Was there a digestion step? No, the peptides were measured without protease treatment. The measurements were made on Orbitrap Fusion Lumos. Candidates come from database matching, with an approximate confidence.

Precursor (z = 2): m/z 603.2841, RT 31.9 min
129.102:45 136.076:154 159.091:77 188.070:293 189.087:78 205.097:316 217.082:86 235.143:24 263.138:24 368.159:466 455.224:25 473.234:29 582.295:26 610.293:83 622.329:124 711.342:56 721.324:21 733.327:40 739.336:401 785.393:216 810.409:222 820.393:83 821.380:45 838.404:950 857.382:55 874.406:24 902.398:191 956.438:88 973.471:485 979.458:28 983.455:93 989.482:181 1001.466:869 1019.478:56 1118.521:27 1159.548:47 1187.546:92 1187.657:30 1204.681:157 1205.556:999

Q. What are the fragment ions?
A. y(1) (205.097) | y(2) (368.159) | y(5) (733.327) | y(7) (989.482) | y(8) (1118.521) | b(2) (217.082) | b(4) (473.234) | b(5) (610.293) | b(6) (739.336) | b(7) (838.404) | b(8) (1001.466) | b(4)-H2O (455.224) | b(6)-H2O (721.324) | b(7)-H2O (820.393) | b(7)-NH3 (821.380) | b(8)-H2O (983.455) | a(2) (189.087) | a(5) (582.295) | a(6) (711.342) | a(7) (810.409) | a(8) (973.471) | parent (1205.556) | int VY-CO (235.143) | int VY (263.138) | immonium Y (136.076) | immonium W (159.091)

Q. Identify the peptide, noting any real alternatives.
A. {"SEKQHEVYW": 0.99}

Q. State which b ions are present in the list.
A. b2, b4, b5, b6, b7 and b8.